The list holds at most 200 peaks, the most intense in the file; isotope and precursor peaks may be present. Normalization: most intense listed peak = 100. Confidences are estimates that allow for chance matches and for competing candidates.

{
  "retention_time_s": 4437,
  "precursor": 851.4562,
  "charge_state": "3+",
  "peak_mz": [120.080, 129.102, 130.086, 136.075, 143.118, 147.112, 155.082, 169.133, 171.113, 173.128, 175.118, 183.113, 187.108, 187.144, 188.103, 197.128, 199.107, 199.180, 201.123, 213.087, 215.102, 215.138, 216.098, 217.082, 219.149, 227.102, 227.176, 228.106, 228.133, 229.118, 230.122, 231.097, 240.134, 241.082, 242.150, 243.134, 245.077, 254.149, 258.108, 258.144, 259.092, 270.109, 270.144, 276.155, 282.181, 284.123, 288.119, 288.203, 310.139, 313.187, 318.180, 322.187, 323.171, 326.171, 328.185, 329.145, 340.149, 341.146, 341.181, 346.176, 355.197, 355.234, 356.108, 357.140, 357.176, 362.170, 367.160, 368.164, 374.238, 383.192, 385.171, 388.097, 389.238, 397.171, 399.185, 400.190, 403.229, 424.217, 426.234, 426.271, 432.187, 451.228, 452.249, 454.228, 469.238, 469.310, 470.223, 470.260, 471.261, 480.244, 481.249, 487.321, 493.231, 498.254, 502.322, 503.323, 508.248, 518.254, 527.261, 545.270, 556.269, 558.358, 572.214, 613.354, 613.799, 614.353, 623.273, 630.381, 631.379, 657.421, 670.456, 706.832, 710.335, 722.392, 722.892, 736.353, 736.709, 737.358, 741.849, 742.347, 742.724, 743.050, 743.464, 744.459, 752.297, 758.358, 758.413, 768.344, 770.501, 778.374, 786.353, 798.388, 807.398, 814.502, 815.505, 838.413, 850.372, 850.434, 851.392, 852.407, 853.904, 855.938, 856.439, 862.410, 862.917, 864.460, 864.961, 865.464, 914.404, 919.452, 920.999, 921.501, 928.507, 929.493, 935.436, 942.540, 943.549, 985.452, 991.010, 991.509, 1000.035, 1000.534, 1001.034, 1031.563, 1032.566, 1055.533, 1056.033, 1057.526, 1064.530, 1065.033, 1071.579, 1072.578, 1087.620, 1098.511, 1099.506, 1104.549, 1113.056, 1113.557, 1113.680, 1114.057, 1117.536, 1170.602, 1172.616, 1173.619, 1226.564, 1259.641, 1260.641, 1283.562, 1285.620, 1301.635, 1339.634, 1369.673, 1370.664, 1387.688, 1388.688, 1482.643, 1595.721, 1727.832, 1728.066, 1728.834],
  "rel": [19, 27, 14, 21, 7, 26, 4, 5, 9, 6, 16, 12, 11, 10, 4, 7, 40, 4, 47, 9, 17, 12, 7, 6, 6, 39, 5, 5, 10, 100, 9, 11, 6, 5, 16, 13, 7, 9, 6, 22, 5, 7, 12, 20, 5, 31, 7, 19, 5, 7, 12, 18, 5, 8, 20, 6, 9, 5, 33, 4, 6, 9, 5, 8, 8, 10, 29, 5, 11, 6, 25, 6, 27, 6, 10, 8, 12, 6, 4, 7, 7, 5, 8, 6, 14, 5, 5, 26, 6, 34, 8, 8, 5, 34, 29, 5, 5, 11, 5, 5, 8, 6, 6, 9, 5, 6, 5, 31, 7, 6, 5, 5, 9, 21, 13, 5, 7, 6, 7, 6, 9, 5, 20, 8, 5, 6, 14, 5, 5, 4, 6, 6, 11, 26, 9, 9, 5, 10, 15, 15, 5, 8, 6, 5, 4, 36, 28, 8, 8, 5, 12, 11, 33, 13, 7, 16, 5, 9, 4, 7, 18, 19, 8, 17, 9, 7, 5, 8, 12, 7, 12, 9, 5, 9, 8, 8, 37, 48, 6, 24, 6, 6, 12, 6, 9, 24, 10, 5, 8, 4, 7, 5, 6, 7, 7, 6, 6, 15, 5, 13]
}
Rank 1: LDVPEGTLPDKQSTEQAIQLLEK, 99%
Modified residues: none | Share of listed intensity explained: 34% | Taxon: Homo sapiens | Order not shown by the fragments: L1-D2, P4-E5, G6-T7, P9-Q16
Fragment matches: 129.10 is y1-H2O, 130.09 is y1-NH3, 147.11 is y1, 201.12 is a2, 229.12 is b2, 230.12 is b2 isotope, 258.14 is y2-H2O, 270.11 is EGT-H2O internal, 276.16 is y2, 284.12 is PEG internal, 288.12 is EGT internal, 313.19 is QAI internal, 326.17 is VPE internal, 328.19 is b3, 329.15 is EQA internal, 341.18 is PDK internal, 355.23 is IQL internal, 383.19 is VPEG internal, 385.17 is PEGT internal, 389.24 is y3, 426.27 is AIQL internal, 469.24 is PDKQ internal, 498.25 is PEGTL internal, 502.32 is y4, 503.32 is y4 isotope, 556.27 is PDKQS internal, 613.35 is y5-NH3, 614.35 is y5-NH3 isotope, 630.38 is y5, 631.38 is y5 isotope, 743.46 is y6, 814.50 is y7, 815.51 is y7 isotope, 864.46 is y15^2+, 864.96 is y15^2+ isotope, 865.46 is y15^2+ 2nd isotope, 921.00 is y16^2+, 921.50 is y16^2+ isotope, 1000.04 is y18^2+, 1000.53 is y18^2+ isotope, 1001.03 is y18^2+ 2nd isotope

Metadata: The sample was taken from Homo sapiens. Fragmented using HCD.